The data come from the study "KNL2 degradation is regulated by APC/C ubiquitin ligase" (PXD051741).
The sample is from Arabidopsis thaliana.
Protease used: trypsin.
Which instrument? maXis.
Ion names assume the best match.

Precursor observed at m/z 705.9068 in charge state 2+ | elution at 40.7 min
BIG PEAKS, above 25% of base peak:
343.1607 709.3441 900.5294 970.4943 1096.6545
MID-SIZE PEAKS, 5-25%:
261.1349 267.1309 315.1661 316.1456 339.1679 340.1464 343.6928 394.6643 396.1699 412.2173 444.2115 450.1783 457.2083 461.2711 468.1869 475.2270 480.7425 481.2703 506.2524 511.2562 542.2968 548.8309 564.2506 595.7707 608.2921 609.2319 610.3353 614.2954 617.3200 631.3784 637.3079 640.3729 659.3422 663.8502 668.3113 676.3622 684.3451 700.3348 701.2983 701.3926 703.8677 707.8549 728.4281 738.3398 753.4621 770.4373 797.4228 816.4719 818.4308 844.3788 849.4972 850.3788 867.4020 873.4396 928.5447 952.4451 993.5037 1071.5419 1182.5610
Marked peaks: 640.3729 -> y6, 753.4621 -> y7 +L, 900.5294 -> y8 +F, 1096.6545 -> y10 +PV, 548.8309 -> y10++, 315.1661 -> b3 +SNI, 412.2173 -> b4 +P
Peptide call: SNIPVFLVGHVTK (prob. 90%)
Elemental formula: C66H107N17O17 | Precursor mass error: -2.9 ppm | Bond coverage: 5 of 12